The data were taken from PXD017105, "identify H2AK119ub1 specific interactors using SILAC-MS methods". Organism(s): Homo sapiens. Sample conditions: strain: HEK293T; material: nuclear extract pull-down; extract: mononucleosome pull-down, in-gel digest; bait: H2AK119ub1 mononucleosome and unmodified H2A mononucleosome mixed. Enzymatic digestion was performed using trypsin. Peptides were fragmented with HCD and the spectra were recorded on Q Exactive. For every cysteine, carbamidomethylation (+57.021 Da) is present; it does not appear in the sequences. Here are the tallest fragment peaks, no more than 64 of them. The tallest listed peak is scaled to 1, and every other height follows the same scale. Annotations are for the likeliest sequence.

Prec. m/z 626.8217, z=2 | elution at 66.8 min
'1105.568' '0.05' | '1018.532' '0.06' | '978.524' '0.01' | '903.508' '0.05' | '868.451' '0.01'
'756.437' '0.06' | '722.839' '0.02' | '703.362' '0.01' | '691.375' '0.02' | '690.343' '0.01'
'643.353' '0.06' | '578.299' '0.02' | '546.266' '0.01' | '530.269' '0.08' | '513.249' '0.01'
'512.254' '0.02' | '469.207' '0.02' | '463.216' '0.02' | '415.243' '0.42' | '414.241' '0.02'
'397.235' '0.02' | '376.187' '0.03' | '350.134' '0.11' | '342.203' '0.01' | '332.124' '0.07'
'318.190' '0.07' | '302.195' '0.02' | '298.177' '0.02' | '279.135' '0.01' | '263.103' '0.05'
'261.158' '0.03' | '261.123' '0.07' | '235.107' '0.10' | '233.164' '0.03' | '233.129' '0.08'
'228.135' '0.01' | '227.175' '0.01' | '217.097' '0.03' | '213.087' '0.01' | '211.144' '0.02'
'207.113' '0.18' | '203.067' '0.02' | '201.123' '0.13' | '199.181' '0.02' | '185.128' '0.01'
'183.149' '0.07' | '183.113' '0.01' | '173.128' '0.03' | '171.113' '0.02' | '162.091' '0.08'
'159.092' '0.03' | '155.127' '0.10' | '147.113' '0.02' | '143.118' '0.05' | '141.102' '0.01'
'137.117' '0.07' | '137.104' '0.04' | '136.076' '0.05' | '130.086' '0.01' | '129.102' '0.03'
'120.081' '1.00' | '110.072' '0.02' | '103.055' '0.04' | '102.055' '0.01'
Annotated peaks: 155.13: y1 +K[Label:13C(6)15N(2)]; 318.19: y2 +Y; 415.24: y3 +P; 530.27: y4 +D; 643.35: y5 +L; 756.44: y6 +L; 903.51: y7 +F; 1018.53: y8 +D; 1105.57: y9 +S; 235.11: b2 +FS; 350.13: b3 +D; 137.12: y1-H2O; 397.24: y3-H2O; 512.25: y4-H2O; 217.10: b2-H2O; 332.12: b3-H2O; 207.11: a2; 199.18: LL-CO internal; 203.07: SD internal; 213.09: DP internal; 227.18: LL internal; 233.13: PY-CO internal; 233.16: FL-CO internal; 261.12: PY internal; 261.16: FL internal; 263.10: DF internal; 342.20: LLD internal; 376.19: DFL internal; 463.22: SDFL internal; 120.08: imm F; 136.08: imm Y
Candidates:
* FSDFLLDPYK[Label:13C(6)15N(2)] (firm)
Modified residues: a heavy SILAC label on K10
Formula: C55[13C]6H85N9[15N]2O17
Calculated mass: 1251.6267 Da
Cleavages seen: 9 of 9
Species: Homo sapiens
Order not fixed by the main ion series: none